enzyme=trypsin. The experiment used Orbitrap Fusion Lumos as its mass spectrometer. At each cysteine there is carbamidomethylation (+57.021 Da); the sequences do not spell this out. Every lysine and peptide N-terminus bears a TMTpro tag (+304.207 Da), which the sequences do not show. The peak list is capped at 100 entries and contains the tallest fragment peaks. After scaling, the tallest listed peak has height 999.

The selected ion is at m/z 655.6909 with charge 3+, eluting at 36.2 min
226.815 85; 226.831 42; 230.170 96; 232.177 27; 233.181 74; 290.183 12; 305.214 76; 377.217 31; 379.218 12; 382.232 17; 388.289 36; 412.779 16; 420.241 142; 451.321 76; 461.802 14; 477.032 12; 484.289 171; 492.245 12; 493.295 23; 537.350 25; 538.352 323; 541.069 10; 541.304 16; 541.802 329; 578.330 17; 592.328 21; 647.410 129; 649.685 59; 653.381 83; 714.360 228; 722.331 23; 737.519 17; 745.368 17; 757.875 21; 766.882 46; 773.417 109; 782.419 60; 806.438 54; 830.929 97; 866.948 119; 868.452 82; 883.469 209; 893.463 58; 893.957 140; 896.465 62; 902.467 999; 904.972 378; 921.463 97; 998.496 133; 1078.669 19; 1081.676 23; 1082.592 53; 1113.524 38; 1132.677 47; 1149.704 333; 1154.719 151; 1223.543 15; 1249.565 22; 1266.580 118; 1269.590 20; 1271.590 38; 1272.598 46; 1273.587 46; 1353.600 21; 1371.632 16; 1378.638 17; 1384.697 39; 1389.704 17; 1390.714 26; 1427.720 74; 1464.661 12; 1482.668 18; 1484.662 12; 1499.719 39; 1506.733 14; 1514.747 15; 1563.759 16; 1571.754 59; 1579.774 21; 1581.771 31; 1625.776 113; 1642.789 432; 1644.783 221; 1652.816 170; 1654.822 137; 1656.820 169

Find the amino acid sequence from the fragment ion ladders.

Precursor neutral mass is 1964.051 Da (m/z 655.6909, charge state 3+).

The y ions, taken from the C-terminus, build up from water plus a proton (19.018):
y1 451.321: +432.303 = K(+304.21)
y2 538.352: +87.031 = S
y3 653.381: +115.029 = D
y4 782.419: +129.038 = E
y5 883.469: +101.050 = T
y6 998.496: +115.027 = D
y7 1113.524: +115.028 = D
Between the last y ion and the whole peptide (MH+): 851.53 = a mass that would fit D + K(+304.21), after taking off the terminal +304.21

Starting from a proton (1.007), the b series reads from the N-terminus:
b1 420.241: +419.234 = D with the terminal +304.21
b ion 1082.592: +662.351 = a gap, not read here
b ion 1427.720: +345.128 = a gap, not read here
b ion 1514.747: +87.027 = S
Last b ion to whole peptide (MH+, less water): 432.30 = K(+304.21)

Across the two ladders, b 420.241 to the complement of y 1113.524: 432.30 = K(+304.21)

The spectrum is assigned to DKDDTEDSK, calculated mass 1964.052 Da.

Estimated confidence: 99%
Fragment ions: whole tag (305.214) | b1 (420.241) | y1 (451.321) | b3^2+ (484.289) | y2 (538.352) | b4^2+ (541.802) | b5^2+ (592.328) | parent-18^3+ (649.685) | y3 (653.381) | b7^2+ (714.360) | b8^2+ (757.875) | y8^2+ (773.417) | y4 (782.419) | y5 (883.469) | y6 (998.496) | b4 (1082.592) | y7 (1113.524) | b7 (1427.720) | b8 (1514.747)